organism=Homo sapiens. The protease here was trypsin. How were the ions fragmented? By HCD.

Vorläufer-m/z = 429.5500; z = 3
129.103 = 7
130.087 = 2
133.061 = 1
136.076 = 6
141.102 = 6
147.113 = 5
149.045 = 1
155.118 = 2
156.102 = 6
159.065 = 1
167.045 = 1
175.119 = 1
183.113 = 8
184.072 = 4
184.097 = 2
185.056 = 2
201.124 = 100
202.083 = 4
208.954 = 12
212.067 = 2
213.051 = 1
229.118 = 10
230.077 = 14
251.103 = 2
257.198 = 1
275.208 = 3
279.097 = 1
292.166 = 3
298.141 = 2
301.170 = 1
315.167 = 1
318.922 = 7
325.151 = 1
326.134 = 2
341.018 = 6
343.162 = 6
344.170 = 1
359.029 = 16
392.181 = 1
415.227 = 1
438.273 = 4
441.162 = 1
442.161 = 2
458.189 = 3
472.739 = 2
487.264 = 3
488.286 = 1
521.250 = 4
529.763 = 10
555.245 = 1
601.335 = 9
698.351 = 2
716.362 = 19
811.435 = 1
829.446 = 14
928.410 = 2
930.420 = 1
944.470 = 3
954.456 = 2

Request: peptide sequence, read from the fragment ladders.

Precursor (3+) at m/z 429.5500: neutral mass 1285.628 Da.

The y ladder begins at 19.018 (water plus a proton) and is read from the C-terminus:
y1 147.113: +128.095 = K
y2 275.208: +128.095 = K
y3 438.273: +163.065 = Y
y4 601.335: +163.062 = Y
y5 716.362: +115.027 = D
y6 829.446: +113.084 = L/I
y7 944.470: +115.024 = a mass that would fit D
The last y ion falls 342.17 short of MH+, which corresponds to a gap consistent with R + W

We read the b series from the N-terminus, starting from a proton (1.007):
b2 229.118: +228.111 = a gap consistent with D + L/I, or E + V, or M + P
b3 343.162: +114.044 = N
b4 458.189: +115.027 = a mass that would fit D

Partial sequence: [gap 228.111]N[gap 115.027]LDYYKK. L = Leu or Ile.

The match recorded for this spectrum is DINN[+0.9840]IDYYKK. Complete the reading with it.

228.111: DI, 228.111 by calculation
115.027: N[+0.9840], 115.027 by calculation
The whole peptide comes to 1285.619 Da, against 1285.628 measured.

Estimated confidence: 90%
Ion assignments: y1-H2O 129.103, y1-NH3 130.087, Y immonium 136.076, y1 147.113, a2 201.124, int NN[+0.9840]-CO 202.083, b2 229.118, int NN[+0.9840] 230.077, int DY-CO 251.103, y2-H2O 257.198, y2 275.208, int DY 279.097, int YK 292.166, y4++ 301.170, a3 315.167, b3-H2O 325.151, b3-NH3 326.134, b3 343.162, int IDY 392.181, y6++ 415.227, y3 438.273, b4-NH3 441.162, int DYY 442.161, b4 458.189, y7++ 472.739, y8-NH3++ 521.250, y8++ 529.763, int IDYY 555.245, y4 601.335, y5-H2O 698.351, y5 716.362, y6-H2O 811.435, y6 829.446, y7 944.470